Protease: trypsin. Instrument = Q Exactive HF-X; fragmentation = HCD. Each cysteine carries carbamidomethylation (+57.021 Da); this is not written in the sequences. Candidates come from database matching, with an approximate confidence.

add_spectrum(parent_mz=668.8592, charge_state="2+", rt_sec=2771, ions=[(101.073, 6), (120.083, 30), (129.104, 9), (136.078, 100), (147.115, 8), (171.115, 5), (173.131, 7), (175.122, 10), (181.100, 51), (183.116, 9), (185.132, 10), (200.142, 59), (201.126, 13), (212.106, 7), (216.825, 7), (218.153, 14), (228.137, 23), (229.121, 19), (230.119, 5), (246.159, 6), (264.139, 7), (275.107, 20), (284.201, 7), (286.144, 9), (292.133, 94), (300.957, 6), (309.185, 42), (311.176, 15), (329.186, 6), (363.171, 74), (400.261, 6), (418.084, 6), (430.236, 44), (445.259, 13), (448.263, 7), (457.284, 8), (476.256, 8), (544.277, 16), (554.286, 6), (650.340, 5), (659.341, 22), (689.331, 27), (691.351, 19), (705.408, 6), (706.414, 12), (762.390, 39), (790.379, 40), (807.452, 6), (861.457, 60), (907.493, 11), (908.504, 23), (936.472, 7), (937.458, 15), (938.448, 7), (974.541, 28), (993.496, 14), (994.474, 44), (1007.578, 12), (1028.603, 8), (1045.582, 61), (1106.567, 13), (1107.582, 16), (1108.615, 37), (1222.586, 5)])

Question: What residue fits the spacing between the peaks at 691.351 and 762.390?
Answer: The spacing comes out at 71.039. That corresponds to alanine (A), residue mass 71.037.

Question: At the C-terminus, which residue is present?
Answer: Lysine, symbol K.

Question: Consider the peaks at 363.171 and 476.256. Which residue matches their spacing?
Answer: Taking the difference yields 113.085, in agreement with leucine or isoleucine (L/I), residue mass 113.084.

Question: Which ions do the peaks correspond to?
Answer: 101.073 (Imm-Q) | 120.083 (Imm-F) | 129.104 (y1-H2O) | 136.078 (Imm-Y) | 147.115 (y1) | 171.115 (internal VA) | 185.132 (internal AI) | 200.142 (y2-H2O) | 201.126 (y2-NH3) | 212.106 (internal NP) | 218.153 (y2) | 264.139 (a2) | 275.107 (b2-NH3) | 284.201 (internal AIV) | 292.133 (b2) | 363.171 (b3) | 430.236 (y4) | 448.263 (a4) | 476.256 (b4) | 544.277 (y5) | 691.351 (y6) | 762.390 (y7) | 861.457 (y8) | 974.541 (y9) | 1045.582 (y10)

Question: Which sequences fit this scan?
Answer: YQAIVAFNPDAK (confident)
Probable second peptide in the scan: LDLGFTGQEEAR/2 at m/z 668.34, with 175.122 (y1) | 229.121 (b2) | 246.159 (y2) | 689.331 (y6) | 790.379 (y7) | 994.474 (y9) | 1222.586 (y11)